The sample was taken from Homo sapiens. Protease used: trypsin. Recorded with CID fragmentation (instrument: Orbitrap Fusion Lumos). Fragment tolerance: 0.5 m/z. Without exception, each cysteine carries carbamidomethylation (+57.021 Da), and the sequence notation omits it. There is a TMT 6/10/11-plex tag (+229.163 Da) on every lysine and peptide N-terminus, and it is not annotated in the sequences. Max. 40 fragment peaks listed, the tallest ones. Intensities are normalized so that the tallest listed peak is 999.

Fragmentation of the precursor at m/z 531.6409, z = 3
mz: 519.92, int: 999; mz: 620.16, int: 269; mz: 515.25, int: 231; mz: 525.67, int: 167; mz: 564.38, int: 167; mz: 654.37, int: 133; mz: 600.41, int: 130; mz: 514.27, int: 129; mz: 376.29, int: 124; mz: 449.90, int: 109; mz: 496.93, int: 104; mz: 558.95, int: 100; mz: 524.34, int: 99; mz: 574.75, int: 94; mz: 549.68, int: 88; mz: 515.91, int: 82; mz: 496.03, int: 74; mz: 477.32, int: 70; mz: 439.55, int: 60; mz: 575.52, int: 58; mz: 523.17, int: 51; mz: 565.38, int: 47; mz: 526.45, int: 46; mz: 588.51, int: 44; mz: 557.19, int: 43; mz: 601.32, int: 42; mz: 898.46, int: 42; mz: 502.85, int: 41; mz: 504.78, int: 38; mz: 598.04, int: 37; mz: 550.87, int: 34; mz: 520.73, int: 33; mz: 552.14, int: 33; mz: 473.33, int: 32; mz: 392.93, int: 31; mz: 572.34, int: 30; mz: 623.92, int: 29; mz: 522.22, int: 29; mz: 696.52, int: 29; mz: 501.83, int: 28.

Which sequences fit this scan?
#1 AGAIIENMSTK (secure, 99%)

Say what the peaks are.
y1 = 376.29 | b6++ = 392.93 | b7++ = 449.90 | y2 = 477.32 | a4 = 514.27 | b8++ = 515.25 | b4-H2O = 524.34 | prec-H2O+++ = 525.67 | b9++ = 558.95 | y3 = 564.38 | y3 13C = 565.38 | b10-H2O++ = 600.41 | b7 = 898.46

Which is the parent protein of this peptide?
Protein wntless homolog (WLS, Q5T9L3), residues 2 to 12.

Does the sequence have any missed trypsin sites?
Count: 0.

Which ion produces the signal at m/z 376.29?
What appears at m/z 376.29 is y1, namely the last residue (K), charge 1+.

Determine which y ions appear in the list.
y1, y2 and y3.